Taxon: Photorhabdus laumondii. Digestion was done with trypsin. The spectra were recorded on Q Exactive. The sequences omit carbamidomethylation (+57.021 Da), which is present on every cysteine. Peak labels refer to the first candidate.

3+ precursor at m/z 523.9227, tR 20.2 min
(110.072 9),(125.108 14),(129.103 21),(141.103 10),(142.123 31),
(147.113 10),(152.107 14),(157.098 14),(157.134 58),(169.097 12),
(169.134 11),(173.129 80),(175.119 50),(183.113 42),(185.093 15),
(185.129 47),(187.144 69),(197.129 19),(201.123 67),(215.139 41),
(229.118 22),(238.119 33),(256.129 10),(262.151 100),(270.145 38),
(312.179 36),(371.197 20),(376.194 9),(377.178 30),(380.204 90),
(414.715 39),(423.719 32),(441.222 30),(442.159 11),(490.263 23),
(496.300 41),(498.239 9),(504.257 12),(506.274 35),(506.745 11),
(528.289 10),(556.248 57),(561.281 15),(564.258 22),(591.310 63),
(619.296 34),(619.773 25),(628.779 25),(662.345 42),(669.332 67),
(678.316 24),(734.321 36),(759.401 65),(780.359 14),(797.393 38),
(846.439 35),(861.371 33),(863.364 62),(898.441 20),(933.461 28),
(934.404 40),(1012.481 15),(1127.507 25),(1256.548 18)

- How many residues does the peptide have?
  Residues: 13.

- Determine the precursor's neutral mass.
  1568.746 Da, which is the difference m/z − 1.00728 multiplied by 3.

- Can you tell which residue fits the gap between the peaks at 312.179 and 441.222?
  A gap of 129.043 fits glutamate (E), residue mass 129.043.

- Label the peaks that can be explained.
  175.119 (y1); 312.179 (y2); 441.222 (y3); 556.248 (y4); 669.332 (y5); 797.393 (y6); 898.441 (y7); 1012.481 (y8); 506.745 (y8++); 1127.507 (y9); 564.258 (y9++); 1256.548 (y10); 628.779 (y10++); 678.316 (y11++); 215.139 (b2); 780.359 (y6-NH3); 619.773 (y10-H2O++); 197.129 (b2-H2O); 187.144 (a2); 110.072 (imm. H)

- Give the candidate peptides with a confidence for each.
  LTVEDNTQLDEHR
Estimated confidence: very high, 99%
Further peaks fit a co-eluting peptide: LAEDGWNSR (2+, m/z 524.25): 185.129 (b2); 262.151 (y2); 376.194 (y3); 619.296 (y5); 734.321 (y6); 863.364 (y7); 934.404 (y8)